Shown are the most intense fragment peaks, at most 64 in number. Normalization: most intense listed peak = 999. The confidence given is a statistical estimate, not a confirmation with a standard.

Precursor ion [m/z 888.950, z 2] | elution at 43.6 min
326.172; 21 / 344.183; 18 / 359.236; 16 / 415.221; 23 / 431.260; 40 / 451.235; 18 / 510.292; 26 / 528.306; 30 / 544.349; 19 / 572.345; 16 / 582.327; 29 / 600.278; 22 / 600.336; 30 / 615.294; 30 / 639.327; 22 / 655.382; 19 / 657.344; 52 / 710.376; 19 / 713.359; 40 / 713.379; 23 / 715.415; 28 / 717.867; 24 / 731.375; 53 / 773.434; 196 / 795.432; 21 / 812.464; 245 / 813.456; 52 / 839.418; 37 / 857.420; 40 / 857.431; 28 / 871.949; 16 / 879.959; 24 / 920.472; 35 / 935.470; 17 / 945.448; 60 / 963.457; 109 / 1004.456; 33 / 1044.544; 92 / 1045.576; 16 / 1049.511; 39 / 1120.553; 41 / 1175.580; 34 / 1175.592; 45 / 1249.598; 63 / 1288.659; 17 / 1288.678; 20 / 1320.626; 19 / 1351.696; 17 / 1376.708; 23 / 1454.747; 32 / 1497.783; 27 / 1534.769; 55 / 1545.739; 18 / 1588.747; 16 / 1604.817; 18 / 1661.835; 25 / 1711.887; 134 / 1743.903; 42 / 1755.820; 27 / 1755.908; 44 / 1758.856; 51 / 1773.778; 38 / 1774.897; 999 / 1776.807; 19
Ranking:
  EITLAEAEM(+15.99)PGLM(+15.99)AIR [secure]
Modifications: oxidation on M9 and oxidation on M13
Calculated mass: 1775.8798 Da
Share of listed intensity explained: 23%
Cleavages seen: 9 of 15
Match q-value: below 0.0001
Source protein: Adenosylhomocysteinase (ahcY, A0A3M7TG64)
Protein positions: 24-39
Fragment assignments:
326.172,b3-H2O
344.183,b3
359.236,y3
415.221,TLAE internal
510.292,b5-H2O
528.306,b5
639.327,b6-H2O
657.344,b6
710.376,b7-H2O
773.434,y7
839.418,b8-H2O
857.420,b8
879.959,parent-H2O(2+)
920.472,y8
1004.456,b9
1049.511,y9
1120.553,y10
1249.598,y11
1320.626,y12
1534.769,y14

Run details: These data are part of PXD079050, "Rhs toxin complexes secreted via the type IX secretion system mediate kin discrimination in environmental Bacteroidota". The analysed material came from Chryseobacterium nematophagum. The sample: material: culture supernatant (secreted proteins); genotype: wild type; time: overnight culture; extract: TCA precipitation. The digesting enzyme was trypsin. Instrument = timsTOF HT.